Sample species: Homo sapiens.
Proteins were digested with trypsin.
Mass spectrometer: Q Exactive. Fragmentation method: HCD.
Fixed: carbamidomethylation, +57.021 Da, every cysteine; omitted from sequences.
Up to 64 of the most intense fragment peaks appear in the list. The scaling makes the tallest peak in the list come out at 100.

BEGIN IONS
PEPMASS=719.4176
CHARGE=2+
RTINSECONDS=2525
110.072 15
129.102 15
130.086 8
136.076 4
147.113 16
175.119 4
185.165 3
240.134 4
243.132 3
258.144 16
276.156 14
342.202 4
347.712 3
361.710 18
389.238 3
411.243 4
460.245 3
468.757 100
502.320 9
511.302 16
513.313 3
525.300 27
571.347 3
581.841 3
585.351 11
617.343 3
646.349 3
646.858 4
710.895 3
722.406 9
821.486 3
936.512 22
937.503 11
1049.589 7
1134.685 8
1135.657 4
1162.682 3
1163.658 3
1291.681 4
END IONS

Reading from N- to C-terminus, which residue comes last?
Residue: lysine (K).

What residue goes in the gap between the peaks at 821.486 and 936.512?
The distance between the peaks is 115.026, which fits the residue mass of aspartate (D), 115.027.

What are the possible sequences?
1) RMLLAHVDLIEK - 99%

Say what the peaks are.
{"147.113": "y1", "276.156": "y2", "389.238": "y3", "502.320": "y4", "617.343": "y5", "585.351": "b5", "722.406": "b6", "361.710": "b6++", "821.486": "b7", "411.243": "b7++", "936.512": "b8", "468.757": "b8++", "1049.589": "b9", "525.300": "b9++", "1162.682": "b10", "581.841": "b10++", "129.102": "y1-H2O", "130.086": "y1-NH3", "258.144": "y2-H2O", "460.245": "b8-NH3++", "1134.685": "a10", "710.895": "prec-NH3++", "243.132": "int. IE", "342.202": "int. DLI", "110.072": "imm H"}

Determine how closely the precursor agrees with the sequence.
The error is +2.3 ppm, given a calculated m/z of 719.4160.

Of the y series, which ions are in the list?
y1, y2, y3, y4 and y5.

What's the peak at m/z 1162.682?
Assignment for m/z 1162.682: b10, i.e. the first 10 residues (RMLLAHVDLI), charge 1+.

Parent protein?
DNA-directed RNA polymerases I, II, and III subunit RPABC5 (POLR2L, P62875), residues 47 to 58.